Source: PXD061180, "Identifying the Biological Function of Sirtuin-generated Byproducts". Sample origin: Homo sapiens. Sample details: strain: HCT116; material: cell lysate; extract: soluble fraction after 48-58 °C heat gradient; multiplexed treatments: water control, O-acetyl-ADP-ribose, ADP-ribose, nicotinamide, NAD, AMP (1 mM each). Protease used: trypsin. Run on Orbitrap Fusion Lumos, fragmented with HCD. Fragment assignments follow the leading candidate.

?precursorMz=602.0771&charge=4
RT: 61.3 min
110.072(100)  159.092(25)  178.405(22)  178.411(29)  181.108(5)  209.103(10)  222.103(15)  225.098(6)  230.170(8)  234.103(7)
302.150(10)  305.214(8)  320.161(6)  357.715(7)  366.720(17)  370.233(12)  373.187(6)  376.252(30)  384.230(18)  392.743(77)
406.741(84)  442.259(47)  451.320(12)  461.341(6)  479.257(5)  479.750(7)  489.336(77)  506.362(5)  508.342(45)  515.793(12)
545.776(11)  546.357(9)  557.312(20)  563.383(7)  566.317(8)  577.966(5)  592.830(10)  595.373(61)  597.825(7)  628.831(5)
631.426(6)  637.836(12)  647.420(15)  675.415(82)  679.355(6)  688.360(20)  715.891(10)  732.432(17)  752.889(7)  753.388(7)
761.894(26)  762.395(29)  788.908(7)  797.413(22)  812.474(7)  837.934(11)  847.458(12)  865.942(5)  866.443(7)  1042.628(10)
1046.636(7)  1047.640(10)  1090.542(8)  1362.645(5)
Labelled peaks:
mz,ion
451.320,y1 +K[TMTpro]
508.342,y2 +G
595.373,y3 +S
732.432,y4 +H
366.720,y4 2+
847.458,y5 +D
1090.542,y7 +DQ
545.776,y7 2+
637.836,y9 2+ +AL
688.360,y10 2+ +T
761.894,y11 2+ +F
797.413,y12 2+ +A
865.942,y13 2+ +H
376.252,b1 +[TMTpro]-A
489.336,b2 +I
675.415,b3 +W
812.474,b4 +H
406.741,b4 2+
442.259,b5 2+ +A
515.793,b6 2+ +F
566.317,b7 2+ +T
715.891,b10 2+ +ALD
357.715,y4-H2O 2+
479.257,y6-H2O 2+
479.750,y6-NH3 2+
628.831,y9-H2O 2+
679.355,y10-H2O 2+
752.889,y11-H2O 2+
753.388,y11-NH3 2+
788.908,y12-NH3 2+
557.312,b7-H2O 2+
592.830,b8-H2O 2+
461.341,a2
647.420,a3
597.825,precursor-NH3 4+
181.108,internal HA-CO
209.103,internal HA
225.098,internal HS
302.150,internal AFT-H2O
320.161,internal AFT
110.072,immonium H
159.092,immonium W
305.214,cleaved tag
762.395,y11 2+ iso1
866.443,y13 2+ iso1
Matches:
  [TMTpro]-AIWHAFTALDQDHSGK[TMTpro] [confident]
Modifications: a TMTpro tag on the N-terminus and a TMTpro tag on K16
Molecular formula: C97[13C]14H167N25[15N]4O30
Calculated monoisotopic mass: 2404.2785 Da
Precursor error: +0.3 ppm
Cleavages seen: 14 of 15
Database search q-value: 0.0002
From protein: Switch-associated protein 70 (SWAP70, Q9UH65)
Residues: 11-26
Protein's organism: Homo sapiens
Neutral mass: 2404.279 Da
Residues the ladder does not order: A8-L9